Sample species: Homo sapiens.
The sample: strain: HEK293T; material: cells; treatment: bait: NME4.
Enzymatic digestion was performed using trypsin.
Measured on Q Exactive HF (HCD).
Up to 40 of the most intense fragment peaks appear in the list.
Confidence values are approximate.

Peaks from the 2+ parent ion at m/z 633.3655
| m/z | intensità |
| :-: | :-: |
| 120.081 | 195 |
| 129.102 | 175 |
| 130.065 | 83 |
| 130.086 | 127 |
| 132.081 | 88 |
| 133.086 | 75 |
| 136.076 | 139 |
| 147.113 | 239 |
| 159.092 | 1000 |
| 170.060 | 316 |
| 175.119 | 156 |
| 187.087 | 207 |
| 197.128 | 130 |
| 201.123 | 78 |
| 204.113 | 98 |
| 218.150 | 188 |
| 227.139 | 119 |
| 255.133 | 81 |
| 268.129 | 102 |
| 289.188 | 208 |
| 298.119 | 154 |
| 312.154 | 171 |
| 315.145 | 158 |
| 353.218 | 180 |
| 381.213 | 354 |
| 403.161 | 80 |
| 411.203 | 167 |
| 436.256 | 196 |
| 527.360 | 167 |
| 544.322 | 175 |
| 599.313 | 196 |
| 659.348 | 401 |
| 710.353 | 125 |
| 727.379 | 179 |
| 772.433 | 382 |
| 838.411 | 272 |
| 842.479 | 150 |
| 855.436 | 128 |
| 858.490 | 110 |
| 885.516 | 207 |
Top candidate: ID[-18.0106]GLLIDQIQR, probability 85%; anything else, probability 15%
Mods: dehydration on D2
Chemical formula: C56H96N16O17
Calculated mass: 1264.7139 Da
Error: +2.0 ppm
Bond coverage: 6 of 10
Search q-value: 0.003
Source protein: Small ribosomal subunit protein mS22 (MRPS22, P82650)
Position in protein: 281-291
Neutral mass: 1264.716 Da
Order not fixed by the main ion series: I1-G3, Q8-Q10
Assigned peaks: [(175.119, "y_1"), (268.129, "b_3"), (353.218, "a_4"), (381.213, "b_4"), (544.322, "y_4"), (659.348, "y_5"), (772.433, "y_6"), (885.516, "y_7")]